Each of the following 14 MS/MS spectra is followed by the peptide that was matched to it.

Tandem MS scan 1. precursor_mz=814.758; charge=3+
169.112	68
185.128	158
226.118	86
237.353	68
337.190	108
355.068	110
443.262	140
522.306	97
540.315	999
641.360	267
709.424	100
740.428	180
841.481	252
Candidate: LALDKPAYGDGDTANVTVTPPAAGK
Probability correct: 0.90
Other contenders: none
Share of listed intensity explained: 84% | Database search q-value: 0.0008
Fragment assignments: {"185.128": "b2", "337.190": "int PPAA", "443.262": "y5", "540.315": "y6", "641.360": "y7", "709.424": "b7", "740.428": "y8", "841.481": "y9"}

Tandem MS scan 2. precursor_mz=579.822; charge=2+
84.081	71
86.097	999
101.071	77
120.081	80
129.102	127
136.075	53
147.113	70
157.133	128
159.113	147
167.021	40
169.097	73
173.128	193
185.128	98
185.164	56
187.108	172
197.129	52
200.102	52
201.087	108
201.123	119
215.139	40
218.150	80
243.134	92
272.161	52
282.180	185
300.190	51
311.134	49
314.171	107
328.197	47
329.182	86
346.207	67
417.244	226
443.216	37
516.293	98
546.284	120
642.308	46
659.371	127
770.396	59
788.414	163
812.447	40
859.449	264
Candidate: VSLAELEAQAK
Probability correct: 0.99
Other contenders: none
Share of listed intensity explained: 85% | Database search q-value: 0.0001
Fragment assignments: {"84.081": "immonium K-NH3", "86.097": "immonium L/I", "101.071": "immonium Q", "129.102": "y1-H2O", "147.113": "y1", "157.133": "int LA-CO", "159.113": "a2", "169.097": "b2-H2O", "185.128": "int LA", "187.108": "b2", "200.102": "int AQ", "201.087": "int AE", "201.123": "y2-NH3", "215.139": "int EL-CO", "218.150": "y2", "243.134": "int EL", "272.161": "int SLA", "282.180": "b3-H2O", "300.190": "b3", "314.171": "int LAE", "328.197": "y3-H2O", "329.182": "y3-NH3", "346.207": "y3", "417.244": "y4", "443.216": "int AELE", "546.284": "y5", "659.371": "y6", "770.396": "y7-H2O", "788.414": "y7", "859.449": "y8"}

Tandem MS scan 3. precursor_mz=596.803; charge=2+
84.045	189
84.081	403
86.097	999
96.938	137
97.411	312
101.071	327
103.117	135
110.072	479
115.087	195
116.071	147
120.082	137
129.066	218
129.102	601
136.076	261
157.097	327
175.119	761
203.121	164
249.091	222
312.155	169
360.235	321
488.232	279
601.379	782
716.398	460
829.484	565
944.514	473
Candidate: M[Oxidation]TDLDLQGKR
Probability correct: 0.99
Other contenders: none
Share of listed intensity explained: 61% | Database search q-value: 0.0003
Fragment assignments: {"84.045": "immonium Q-NH3", "84.081": "immonium K-NH3", "86.097": "immonium L/I", "101.071": "immonium Q", "175.119": "y1", "249.091": "b2", "360.235": "y3", "601.379": "y5", "716.398": "y6", "829.484": "y7", "944.514": "y8"}

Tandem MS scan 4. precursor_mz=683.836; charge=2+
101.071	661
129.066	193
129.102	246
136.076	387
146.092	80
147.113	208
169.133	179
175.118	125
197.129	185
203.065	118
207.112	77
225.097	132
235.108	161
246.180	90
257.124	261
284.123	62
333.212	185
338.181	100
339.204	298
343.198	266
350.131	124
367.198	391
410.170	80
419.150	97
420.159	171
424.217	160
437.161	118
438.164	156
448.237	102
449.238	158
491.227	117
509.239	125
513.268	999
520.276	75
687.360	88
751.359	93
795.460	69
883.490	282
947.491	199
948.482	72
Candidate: GAQYPVAM[Oxidation]EGSLK
Probability correct: 0.90
Other contenders: none
Share of listed intensity explained: 33% | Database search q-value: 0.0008
Fragment assignments: {"101.071": "a2", "129.066": "b2", "129.102": "y1-H2O", "136.076": "immonium Y", "147.113": "y1", "257.124": "b3", "751.359": "y7", "883.490": "y9-CH4SO", "947.491": "y9"}

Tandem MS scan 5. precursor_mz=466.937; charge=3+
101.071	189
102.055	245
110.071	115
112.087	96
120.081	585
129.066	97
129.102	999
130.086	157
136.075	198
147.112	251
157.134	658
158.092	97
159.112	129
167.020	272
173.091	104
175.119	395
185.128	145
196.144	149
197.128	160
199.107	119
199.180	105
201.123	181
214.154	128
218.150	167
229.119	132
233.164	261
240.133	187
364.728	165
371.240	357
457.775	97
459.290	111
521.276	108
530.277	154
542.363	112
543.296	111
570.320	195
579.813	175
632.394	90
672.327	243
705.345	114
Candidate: ALEKQLEQLQAK
Probability correct: 0.90
Other contenders: none
Share of listed intensity explained: 39% | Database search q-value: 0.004
Fragment assignments: {"101.071": "immonium Q", "102.055": "immonium E", "129.102": "y1-H2O", "130.086": "y1-NH3", "147.112": "y1", "157.134": "a2", "185.128": "b2", "201.123": "y2-NH3", "218.150": "y2", "459.290": "y4", "570.320": "b5"}

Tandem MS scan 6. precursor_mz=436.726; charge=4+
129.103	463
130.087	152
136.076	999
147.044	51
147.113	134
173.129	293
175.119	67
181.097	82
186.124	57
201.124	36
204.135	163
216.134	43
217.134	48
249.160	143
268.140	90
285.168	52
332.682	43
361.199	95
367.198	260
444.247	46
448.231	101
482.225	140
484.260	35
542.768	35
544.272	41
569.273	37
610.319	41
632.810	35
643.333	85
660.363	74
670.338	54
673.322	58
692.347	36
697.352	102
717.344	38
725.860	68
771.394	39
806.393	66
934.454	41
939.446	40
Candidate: IYQRPFGGQSKDYGK
Probability correct: 0.99
Other contenders: none
Share of listed intensity explained: 68% | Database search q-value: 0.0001
Fragment assignments: {"129.103": "y1-H2O", "130.087": "y1-NH3", "136.076": "immonium Y", "147.113": "y1", "186.124": "y2-H2O", "204.135": "y2", "216.134": "int SK", "249.160": "a2", "285.168": "int QR", "367.198": "y3", "448.231": "int YQR", "482.225": "y4", "544.272": "y14³⁺", "610.319": "y5", "670.338": "y12²⁺", "697.352": "y6", "725.860": "y13-NH3²⁺", "939.446": "y9"}

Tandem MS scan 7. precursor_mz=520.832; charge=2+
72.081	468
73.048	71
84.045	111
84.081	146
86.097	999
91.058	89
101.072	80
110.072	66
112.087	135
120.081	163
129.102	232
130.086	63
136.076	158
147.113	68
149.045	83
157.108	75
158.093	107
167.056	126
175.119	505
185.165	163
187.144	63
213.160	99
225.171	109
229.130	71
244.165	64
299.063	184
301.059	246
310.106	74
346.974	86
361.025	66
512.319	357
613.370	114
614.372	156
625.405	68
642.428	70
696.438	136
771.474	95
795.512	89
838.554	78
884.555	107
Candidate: RLELLAVAR
Probability correct: 0.99
Other contenders: none
Share of listed intensity explained: 54% | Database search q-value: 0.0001
Fragment assignments: {"72.081": "immonium V", "84.045": "immonium E-H2O", "86.097": "immonium L/I", "112.087": "immonium R-NH3", "157.108": "y1-H2O", "158.093": "y1-NH3", "175.119": "y1", "229.130": "y2-NH3", "512.319": "b4", "625.405": "b5", "642.428": "y6", "696.438": "b6", "771.474": "y7", "795.512": "b7", "884.555": "y8"}

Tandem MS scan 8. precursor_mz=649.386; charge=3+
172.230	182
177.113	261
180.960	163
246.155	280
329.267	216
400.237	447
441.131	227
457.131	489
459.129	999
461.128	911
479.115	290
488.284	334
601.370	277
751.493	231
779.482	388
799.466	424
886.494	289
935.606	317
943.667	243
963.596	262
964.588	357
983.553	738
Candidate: LADLRPLIAPSPTLLEAR
Probability correct: 0.90
Other contenders: none
Share of listed intensity explained: 45% | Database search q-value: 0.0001
Fragment assignments: {"246.155": "y2", "400.237": "y7²⁺", "488.284": "y4", "601.370": "y5", "779.482": "b7", "799.466": "y7", "886.494": "y8", "935.606": "a9", "963.596": "b9", "983.553": "y9"}

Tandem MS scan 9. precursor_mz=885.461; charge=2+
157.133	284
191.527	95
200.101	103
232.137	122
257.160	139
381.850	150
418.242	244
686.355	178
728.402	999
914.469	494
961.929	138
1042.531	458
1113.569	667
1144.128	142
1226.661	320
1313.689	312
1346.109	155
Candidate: AIGSQSLAQGEPNVSVGR
Probability correct: 0.90
Other contenders: none
Share of listed intensity explained: 78% | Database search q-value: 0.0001
Fragment assignments: {"157.133": "a2", "232.137": "y2", "418.242": "y4", "728.402": "b8", "914.469": "y9", "1042.531": "b11", "1113.569": "y11", "1226.661": "y12", "1313.689": "y13"}

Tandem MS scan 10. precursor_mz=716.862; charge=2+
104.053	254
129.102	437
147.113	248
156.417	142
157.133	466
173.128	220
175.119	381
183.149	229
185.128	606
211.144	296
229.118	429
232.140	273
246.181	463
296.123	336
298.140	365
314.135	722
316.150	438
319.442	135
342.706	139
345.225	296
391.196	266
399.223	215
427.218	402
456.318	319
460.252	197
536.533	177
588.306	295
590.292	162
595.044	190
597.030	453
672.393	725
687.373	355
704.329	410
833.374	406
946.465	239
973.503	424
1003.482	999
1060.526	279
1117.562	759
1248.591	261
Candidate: IAMGSGTQVQDIGR
Probability correct: 0.99
Other contenders: none
Share of listed intensity explained: 35% | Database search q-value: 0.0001
Fragment assignments: {"104.053": "immonium M", "157.133": "a2", "175.119": "y1", "185.128": "b2", "232.140": "y2", "345.225": "y3", "399.223": "y7-H2O²⁺", "460.252": "y4", "588.306": "y5", "687.373": "y6", "973.503": "y9", "1060.526": "y10", "1117.562": "y11", "1248.591": "y12"}

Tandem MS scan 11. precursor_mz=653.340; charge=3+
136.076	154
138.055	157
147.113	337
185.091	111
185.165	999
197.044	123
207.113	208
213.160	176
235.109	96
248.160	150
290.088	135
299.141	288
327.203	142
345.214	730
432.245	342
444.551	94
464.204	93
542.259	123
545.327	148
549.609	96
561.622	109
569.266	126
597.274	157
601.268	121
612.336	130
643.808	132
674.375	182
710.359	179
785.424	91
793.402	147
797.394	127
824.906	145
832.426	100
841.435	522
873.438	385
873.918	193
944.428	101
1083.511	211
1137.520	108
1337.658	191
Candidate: LVPNNRDISM[Oxidation]QELSPTK
Probability correct: 0.99
Other contenders: none
Share of listed intensity explained: 58% | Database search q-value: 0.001
Fragment assignments: {"147.113": "y1", "185.091": "int SP", "185.165": "a2", "213.160": "b2", "248.160": "y2", "327.203": "y3-H2O", "345.214": "y3", "432.245": "y4", "545.327": "y5", "597.274": "int PNNRD", "674.375": "y6", "710.359": "int PNNRDI", "824.906": "y14²⁺", "841.435": "y15-CH4SO²⁺", "873.438": "y15²⁺"}

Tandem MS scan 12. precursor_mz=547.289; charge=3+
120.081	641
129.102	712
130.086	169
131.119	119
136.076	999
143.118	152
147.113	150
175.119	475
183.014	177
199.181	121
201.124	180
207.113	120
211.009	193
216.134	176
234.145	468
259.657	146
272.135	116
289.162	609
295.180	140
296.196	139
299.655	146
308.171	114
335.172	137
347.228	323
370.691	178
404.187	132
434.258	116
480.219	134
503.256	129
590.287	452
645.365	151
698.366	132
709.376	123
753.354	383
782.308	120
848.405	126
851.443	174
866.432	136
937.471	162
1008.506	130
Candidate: NPLVAHAAIYSVDNR
Probability correct: 0.99
Other contenders: none
Share of listed intensity explained: 40% | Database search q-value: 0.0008
Fragment assignments: {"136.076": "immonium Y", "175.119": "y1", "272.135": "y2-NH3", "289.162": "y2", "308.171": "int VAH", "404.187": "y3", "503.256": "y4", "590.287": "y5", "753.354": "y6", "866.432": "y7", "937.471": "y8", "1008.506": "y9"}

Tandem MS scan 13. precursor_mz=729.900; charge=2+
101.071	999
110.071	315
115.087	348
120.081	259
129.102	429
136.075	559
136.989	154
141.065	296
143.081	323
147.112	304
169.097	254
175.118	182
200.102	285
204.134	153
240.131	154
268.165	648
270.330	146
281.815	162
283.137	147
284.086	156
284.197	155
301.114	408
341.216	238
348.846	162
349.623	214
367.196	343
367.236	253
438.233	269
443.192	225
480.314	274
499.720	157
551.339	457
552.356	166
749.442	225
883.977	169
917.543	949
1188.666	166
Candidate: AAQGDVPAVVLAYGK
Probability correct: 0.99
Other contenders: none
Share of listed intensity explained: 63% | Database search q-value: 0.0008
Fragment assignments: {"101.071": "immonium Q", "115.087": "a2", "129.102": "y1-H2O", "136.075": "immonium Y", "143.081": "b2", "147.112": "y1", "204.134": "y2", "268.165": "int VPA", "284.197": "int VLA", "301.114": "int QGD", "367.196": "y3", "367.236": "int VPAV", "438.233": "y4", "443.192": "b5", "480.314": "int PAVVL", "749.442": "y7", "917.543": "y9", "1188.666": "y12"}

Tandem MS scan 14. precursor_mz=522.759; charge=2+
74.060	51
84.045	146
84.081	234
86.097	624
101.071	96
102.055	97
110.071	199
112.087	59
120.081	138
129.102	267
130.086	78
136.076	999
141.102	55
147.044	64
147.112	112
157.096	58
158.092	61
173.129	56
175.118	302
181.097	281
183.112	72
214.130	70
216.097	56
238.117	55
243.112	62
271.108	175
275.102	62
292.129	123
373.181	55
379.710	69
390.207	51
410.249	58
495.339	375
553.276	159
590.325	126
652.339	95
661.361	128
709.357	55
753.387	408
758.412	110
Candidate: YQTVYSQR
Probability correct: 0.99
Other contenders: none
Share of listed intensity explained: 42% | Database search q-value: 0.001
Fragment assignments: {"74.060": "immonium T", "84.045": "immonium Q-NH3", "101.071": "immonium Q", "112.087": "immonium R-NH3", "136.076": "immonium Y", "158.092": "y1-NH3", "175.118": "y1", "275.102": "b2-NH3", "292.129": "b2", "373.181": "y3-NH3", "390.207": "y3", "553.276": "y4", "652.339": "y5", "753.387": "y6"}

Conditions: The protease here was trypsin. Which instrument and fragmentation? Q Exactive and HCD.